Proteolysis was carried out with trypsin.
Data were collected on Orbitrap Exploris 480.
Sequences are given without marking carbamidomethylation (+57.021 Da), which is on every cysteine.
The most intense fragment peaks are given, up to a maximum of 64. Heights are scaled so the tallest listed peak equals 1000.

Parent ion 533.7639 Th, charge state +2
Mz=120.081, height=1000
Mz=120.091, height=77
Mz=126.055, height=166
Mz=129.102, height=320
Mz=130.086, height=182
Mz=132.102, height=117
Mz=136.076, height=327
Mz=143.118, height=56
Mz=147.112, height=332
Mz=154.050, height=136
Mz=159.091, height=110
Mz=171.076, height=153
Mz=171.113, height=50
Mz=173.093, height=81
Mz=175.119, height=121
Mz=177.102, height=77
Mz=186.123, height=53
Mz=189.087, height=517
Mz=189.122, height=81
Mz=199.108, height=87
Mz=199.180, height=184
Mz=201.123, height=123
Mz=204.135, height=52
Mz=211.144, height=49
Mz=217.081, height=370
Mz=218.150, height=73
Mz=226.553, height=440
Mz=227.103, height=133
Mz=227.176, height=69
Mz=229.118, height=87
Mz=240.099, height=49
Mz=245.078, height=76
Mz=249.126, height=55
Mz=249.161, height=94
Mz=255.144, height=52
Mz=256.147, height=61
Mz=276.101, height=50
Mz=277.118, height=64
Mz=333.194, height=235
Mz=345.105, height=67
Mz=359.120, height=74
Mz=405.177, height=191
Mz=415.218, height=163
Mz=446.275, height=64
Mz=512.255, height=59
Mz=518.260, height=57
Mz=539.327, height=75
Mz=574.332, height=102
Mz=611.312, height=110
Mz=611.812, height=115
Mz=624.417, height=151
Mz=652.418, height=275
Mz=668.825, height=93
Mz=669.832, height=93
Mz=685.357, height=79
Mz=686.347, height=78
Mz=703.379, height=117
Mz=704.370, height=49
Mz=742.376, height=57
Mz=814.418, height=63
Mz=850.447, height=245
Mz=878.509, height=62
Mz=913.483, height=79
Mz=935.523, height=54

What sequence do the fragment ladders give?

The 2+ precursor ion, m/z 533.7639, has neutral mass 1065.513 Da.

Series: y; read from: C-terminus; start: water plus a proton (19.018):
y1 147.112: +128.094 = K
y2 333.194: +186.082 = W
y3 446.275: +113.081 = L/I
y4 574.332: +128.057 = Q
y5 703.379: +129.047 = E
y6 850.447: +147.068 = F
The whole peptide (MH+) lies 216.07 above the last y ion, matching maybe D + T, or E + S; order not shown

Putting the steps together: {216.07}FEQLWK. This is not a full sequence. Any L could be I.

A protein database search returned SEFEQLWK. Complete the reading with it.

216.07 Da is SE, whose residues add up to 216.075.
Peptide mass: 1065.513 Da (calculated).

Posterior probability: 0.99
Peaks accounted for: y1 = 147.112, y2 = 333.194, y3 = 446.275, y4 = 574.332, y5 = 703.379, y6 = 850.447, b2 = 217.081, y1-H2O = 129.102, y1-NH3 = 130.086, y5-H2O = 685.357, y5-NH3 = 686.347, a2 = 189.087, internal-FEQ = 405.177, internal-FEQL = 518.260, immonium F = 120.081, immonium W = 159.091